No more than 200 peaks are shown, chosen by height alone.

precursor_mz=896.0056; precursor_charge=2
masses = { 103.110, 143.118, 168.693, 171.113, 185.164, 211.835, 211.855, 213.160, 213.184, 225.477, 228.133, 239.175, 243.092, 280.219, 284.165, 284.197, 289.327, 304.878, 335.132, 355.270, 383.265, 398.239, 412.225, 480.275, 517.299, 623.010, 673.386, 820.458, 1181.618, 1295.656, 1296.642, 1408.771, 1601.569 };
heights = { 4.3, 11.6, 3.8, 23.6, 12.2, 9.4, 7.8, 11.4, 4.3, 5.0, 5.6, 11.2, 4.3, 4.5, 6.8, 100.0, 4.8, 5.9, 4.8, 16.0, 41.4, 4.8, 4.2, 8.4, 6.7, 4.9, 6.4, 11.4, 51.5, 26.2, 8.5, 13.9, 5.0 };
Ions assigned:
mz,ion
517.30,y5
673.39,y7 +GV
820.46,y8 +F
1181.62,y11 +PTY
1295.66,y12 +N
171.11,b2 +GL
284.20,b3 +L
383.27,b4 +V
143.12,a2
355.27,a4
185.16,int LV-CO
213.16,int LV
228.13,int IN
Assignment: GLLVINPTYFGVAADLK
Match confidence: 99%
Could also be: none in contention
Formula: C85H135N19O23; Calculated mass: 1789.9978 Da; Mass error: -0.7 ppm; Cleavages seen: 8 of 16; Organism: Bacillus subtilis; Order not shown by the fragments: G1-L2, P7-Y9, G11-V12, A13-K17

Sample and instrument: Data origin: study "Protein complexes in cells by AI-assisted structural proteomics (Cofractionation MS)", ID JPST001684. The sample under study is from Bacillus subtilis subsp. subtilis str. 168. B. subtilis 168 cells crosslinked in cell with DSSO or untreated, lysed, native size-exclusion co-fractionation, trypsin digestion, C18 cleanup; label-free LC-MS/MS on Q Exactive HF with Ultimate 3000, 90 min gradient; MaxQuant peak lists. Experimental condition: strain: 168. The protease used was trypsin.